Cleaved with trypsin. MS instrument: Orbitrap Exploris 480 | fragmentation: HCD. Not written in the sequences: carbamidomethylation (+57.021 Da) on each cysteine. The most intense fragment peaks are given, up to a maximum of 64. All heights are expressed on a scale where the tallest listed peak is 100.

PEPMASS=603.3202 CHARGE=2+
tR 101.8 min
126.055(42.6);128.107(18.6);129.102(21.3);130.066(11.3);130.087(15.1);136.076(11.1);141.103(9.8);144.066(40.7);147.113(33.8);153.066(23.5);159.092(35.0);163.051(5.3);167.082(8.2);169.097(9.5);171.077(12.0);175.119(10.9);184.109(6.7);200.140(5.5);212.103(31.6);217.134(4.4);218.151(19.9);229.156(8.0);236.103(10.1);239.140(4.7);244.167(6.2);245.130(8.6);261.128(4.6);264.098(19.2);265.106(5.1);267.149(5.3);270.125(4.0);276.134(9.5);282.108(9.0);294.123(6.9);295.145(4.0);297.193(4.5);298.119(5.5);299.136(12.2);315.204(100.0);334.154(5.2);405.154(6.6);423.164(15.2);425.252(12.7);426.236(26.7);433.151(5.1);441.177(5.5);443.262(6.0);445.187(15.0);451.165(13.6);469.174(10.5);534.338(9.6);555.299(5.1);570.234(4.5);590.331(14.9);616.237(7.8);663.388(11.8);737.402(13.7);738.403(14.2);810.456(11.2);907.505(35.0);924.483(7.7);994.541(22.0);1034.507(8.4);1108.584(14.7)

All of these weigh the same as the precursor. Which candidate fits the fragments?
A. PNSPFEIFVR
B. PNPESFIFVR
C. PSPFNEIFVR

A fits best. Compare the matched b and y ions: 9 for A, 5 for B and 5 for C.

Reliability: confident
Interpreted peaks: 175.119 -> y1, 184.109 -> a2, 212.103 -> b2, 282.108 -> b3-NH3, 299.136 -> b3, 534.338 -> y4, 663.388 -> y5, 810.456 -> y6, 907.505 -> y7, 994.541 -> y8, 1108.584 -> y9